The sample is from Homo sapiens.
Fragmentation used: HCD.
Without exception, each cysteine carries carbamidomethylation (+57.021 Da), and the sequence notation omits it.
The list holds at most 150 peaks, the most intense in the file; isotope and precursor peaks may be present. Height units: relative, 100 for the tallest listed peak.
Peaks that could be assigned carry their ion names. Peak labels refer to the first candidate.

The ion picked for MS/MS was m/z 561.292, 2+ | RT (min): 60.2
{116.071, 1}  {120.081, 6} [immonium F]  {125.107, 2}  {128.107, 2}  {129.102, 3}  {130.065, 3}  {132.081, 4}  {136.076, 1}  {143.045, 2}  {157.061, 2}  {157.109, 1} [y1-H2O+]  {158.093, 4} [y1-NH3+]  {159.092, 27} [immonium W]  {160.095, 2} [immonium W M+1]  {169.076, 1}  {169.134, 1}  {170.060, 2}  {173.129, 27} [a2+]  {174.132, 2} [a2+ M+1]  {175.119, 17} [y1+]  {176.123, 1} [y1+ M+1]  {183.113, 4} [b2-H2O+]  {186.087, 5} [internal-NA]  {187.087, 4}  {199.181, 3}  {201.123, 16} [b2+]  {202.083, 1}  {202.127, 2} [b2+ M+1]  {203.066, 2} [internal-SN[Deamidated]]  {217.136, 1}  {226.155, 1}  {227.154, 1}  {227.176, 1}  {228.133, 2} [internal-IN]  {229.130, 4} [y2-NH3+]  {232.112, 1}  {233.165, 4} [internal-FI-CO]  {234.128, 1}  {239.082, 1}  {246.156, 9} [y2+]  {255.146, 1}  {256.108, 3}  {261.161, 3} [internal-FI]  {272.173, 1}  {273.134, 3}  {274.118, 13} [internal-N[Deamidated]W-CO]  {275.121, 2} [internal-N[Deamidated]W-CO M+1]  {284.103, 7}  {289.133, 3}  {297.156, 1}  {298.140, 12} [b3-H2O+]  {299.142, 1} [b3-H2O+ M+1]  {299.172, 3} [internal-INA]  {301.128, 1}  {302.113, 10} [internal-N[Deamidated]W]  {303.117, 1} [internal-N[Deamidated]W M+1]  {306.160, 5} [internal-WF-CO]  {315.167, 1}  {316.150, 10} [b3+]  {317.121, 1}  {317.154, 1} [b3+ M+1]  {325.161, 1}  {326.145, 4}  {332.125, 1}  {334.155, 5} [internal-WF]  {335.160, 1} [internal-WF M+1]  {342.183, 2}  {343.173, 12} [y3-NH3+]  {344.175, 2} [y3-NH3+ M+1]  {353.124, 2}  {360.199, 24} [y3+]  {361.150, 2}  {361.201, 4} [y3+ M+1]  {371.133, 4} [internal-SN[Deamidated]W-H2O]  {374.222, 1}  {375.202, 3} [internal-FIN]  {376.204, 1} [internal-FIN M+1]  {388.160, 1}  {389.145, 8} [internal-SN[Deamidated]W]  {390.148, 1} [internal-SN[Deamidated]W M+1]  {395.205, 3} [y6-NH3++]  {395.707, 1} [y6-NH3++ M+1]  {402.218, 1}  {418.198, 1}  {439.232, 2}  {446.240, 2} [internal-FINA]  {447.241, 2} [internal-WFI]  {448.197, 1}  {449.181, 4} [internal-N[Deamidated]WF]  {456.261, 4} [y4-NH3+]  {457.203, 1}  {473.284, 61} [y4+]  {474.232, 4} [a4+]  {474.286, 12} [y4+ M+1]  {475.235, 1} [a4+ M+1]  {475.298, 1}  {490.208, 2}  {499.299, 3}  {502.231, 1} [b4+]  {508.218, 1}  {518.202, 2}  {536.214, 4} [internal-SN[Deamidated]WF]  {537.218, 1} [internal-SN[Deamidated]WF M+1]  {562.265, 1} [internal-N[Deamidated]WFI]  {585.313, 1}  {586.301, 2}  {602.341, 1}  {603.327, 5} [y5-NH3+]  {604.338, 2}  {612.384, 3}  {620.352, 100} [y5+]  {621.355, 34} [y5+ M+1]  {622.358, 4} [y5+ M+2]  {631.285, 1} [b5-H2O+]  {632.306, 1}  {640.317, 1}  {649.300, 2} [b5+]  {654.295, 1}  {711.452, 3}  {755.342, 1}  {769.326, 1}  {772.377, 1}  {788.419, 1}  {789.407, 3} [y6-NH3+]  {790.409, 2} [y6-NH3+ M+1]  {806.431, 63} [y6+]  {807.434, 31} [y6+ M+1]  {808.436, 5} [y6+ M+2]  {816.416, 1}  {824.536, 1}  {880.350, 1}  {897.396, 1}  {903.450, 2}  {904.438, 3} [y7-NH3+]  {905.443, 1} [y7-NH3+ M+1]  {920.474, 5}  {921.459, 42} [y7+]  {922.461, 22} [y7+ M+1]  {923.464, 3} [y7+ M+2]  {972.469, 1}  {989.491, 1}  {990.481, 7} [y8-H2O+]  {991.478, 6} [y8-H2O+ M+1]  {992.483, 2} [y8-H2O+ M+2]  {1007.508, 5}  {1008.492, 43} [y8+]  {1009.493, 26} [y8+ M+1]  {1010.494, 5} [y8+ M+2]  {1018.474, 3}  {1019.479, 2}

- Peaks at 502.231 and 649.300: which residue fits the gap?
  They sit 147.069 apart, and that matches phenylalanine (F) (residue mass 147.068).

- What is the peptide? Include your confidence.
  ISN[Deamidated]WFINAR
Chance of being right: 99%
Not ruled out: none

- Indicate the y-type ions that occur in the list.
  y1, y2, y3, y4, y5, y6, y7 and y8.